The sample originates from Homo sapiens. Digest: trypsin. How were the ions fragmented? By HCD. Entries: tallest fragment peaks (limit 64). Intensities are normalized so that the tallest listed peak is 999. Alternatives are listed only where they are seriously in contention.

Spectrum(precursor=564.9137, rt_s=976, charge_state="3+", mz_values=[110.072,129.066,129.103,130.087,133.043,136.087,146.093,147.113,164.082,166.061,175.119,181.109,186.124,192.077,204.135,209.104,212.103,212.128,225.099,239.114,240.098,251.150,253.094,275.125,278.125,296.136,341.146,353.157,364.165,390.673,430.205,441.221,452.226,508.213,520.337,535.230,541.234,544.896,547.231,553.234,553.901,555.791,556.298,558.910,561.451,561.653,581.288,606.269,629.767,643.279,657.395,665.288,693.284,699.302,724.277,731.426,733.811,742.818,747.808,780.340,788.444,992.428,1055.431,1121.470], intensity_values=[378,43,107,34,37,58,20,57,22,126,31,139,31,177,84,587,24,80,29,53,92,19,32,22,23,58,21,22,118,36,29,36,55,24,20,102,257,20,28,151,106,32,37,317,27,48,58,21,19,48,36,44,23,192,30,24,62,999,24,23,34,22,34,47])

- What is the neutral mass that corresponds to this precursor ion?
  1691.719 Da, obtained as 3 × (m/z − 1.00728).

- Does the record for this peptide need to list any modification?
  Yes. On the peptide: carbamidomethylation on C10 and carbamidomethylation on C13.

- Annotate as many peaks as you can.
  y(1) 147.113, y(2) 204.135, y(3) 364.165, y(6) 724.277, y(9) 1055.431, y(10)²⁺ 606.269, y(12)²⁺ 699.302, y(13)²⁺ 742.818, y(14)³⁺ 541.234, b(2) 209.104, b(3) 296.136, b(4) 353.157, b(12)²⁺ 665.288, y(1)-H2O 129.103, y(1)-NH3 130.087, y(2)-H2O 186.124, y(13)-H2O²⁺ 733.811, b(3)-H2O 278.125, a(2) 181.109, precursor-H2O³⁺ 558.910, int. HS 225.099, int. SGER 430.205, imm(H) 110.072, imm(C(cam)) 133.043

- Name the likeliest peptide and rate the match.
  AHSGERPYAC(cam)AEC(cam)GK - 99%